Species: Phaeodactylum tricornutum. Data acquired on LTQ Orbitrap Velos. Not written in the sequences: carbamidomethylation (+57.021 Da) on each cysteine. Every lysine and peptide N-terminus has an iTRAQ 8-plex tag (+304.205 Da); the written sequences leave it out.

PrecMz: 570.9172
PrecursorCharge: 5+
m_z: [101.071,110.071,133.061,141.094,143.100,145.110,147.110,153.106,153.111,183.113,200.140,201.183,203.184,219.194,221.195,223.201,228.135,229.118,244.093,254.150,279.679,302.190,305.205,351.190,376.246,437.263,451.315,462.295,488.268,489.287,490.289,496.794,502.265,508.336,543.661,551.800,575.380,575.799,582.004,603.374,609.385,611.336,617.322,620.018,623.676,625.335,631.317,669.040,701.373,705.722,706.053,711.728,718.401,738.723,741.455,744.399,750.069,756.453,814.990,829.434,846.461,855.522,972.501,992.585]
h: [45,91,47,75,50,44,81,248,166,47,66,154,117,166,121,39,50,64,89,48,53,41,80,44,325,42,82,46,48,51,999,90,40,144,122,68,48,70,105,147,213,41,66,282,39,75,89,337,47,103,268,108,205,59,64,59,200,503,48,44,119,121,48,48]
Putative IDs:
#1 ANLDQFNDFGKHVFTGK	0.99
PTMs: only the fixed ones | Formula: C109[13C]21H200N33[15N]3O35 | Error: -3.4 ppm | Share of listed intensity explained: 64% | Bonds covered: 15 of 16 | Measured neutral mass: 2849.550 Da | Order taken from the database: G10-K11
Annotation: immonium Q 101.071, immonium H 110.071, int(NL-CO) 200.140, int(NL) 228.135, int(LD) 229.118, int(DQ) 244.093, b1 376.246, y1 451.315, a2 462.295, b2 490.289, y6++ 496.794, y2 508.336, y9+++ 543.661, a3 575.380, y10+++ 582.004, b3 603.374, y3 609.385, y11+++ 620.018, y12+++ 669.040, b4-NH3 701.373, y13+++ 711.728, b4 718.401, y8++ 741.455, y14+++ 750.069, y4 756.453, y9++ 814.990, b5-NH3 829.434, b5 846.461, y5 855.522, y6 992.585